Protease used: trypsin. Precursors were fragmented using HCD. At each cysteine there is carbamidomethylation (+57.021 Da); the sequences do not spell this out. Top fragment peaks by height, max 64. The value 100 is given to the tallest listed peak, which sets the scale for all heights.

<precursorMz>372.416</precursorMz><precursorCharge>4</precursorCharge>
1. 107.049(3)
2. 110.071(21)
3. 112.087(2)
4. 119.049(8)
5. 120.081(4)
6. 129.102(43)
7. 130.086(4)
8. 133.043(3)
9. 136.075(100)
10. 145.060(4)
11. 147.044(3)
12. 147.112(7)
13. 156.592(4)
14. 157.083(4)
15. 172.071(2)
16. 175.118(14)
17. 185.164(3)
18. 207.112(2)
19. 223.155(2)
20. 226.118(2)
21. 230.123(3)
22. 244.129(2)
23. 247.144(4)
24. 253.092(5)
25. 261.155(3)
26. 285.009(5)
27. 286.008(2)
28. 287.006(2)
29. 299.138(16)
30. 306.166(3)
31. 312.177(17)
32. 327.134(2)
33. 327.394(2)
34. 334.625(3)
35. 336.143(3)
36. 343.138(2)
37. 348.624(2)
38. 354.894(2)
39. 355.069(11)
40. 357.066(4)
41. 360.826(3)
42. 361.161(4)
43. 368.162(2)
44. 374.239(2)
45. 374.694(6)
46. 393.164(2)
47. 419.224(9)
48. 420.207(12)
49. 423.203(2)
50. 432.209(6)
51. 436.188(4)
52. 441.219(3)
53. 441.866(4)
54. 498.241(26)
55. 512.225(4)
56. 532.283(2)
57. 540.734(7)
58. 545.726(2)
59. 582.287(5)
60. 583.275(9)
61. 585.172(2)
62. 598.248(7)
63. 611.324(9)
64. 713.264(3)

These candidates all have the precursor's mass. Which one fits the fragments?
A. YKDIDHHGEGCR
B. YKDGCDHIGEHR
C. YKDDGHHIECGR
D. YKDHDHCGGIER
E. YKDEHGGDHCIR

B: YKDGCDHIGEHR.

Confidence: high, 99%
Matched peaks:
* 175.118 = y1
* 312.177 = y2
* 156.592 = y2 2+
* 441.219 = y3
* 498.241 = y4
* 611.324 = y5
* 306.166 = y5 2+
* 374.694 = y6 2+
* 432.209 = y7 2+
* 512.225 = y8 2+
* 540.734 = y9 2+
* 360.826 = y9 3+
* 598.248 = y10 2+
* 441.866 = y11 3+
* 368.162 = p-NH3 4+
* 244.129 = int. KD
* 253.092 = int. DH
* 110.071 = imm(H)
* 112.087 = imm(R-NH3)
* 133.043 = imm(C(cam))
* 136.075 = imm(Y)
* 361.161 = y9 3+ isotope